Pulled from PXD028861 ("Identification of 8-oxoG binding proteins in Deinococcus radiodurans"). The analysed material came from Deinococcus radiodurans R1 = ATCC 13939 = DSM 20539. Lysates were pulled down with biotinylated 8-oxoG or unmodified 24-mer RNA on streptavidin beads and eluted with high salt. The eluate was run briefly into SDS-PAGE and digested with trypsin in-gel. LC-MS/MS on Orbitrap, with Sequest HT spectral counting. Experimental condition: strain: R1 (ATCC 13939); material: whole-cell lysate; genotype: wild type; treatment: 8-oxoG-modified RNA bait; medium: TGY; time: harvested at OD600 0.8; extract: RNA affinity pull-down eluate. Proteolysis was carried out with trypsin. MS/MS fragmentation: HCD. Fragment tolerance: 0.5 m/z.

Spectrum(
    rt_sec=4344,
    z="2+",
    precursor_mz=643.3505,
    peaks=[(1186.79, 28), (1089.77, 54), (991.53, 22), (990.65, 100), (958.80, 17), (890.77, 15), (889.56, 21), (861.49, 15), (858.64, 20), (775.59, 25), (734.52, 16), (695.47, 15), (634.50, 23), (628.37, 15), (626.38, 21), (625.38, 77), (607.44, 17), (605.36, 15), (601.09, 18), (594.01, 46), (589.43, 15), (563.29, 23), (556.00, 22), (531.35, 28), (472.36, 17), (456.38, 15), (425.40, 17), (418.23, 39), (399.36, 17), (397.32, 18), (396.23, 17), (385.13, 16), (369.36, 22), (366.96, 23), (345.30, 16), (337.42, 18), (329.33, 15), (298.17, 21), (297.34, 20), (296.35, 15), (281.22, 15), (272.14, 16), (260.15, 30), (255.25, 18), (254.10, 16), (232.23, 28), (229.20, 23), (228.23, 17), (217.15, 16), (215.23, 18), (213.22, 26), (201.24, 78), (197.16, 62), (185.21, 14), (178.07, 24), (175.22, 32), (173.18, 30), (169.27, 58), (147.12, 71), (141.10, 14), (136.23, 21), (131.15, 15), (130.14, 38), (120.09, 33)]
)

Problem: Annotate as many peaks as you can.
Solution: y1 +R 175.22, y2 +G 232.23, y4 +GE 418.23, y5 +L 531.35, y7 +ML 775.59, y8 +N 889.56, y9 +T 990.65, y10 +V 1089.77, y11 +P 1186.79, y11++ 594.01, b2 +VP 197.16, b3 +V 296.35, b4 +T 397.32, y2-NH3 215.23, b6-NH3 625.38, a2 169.27, a4 369.36, p-H2O++ 634.50, b6-NH3 isotope 626.38, y9 isotope 991.53

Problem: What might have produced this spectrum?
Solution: VPVTNMLLGEGR (99%)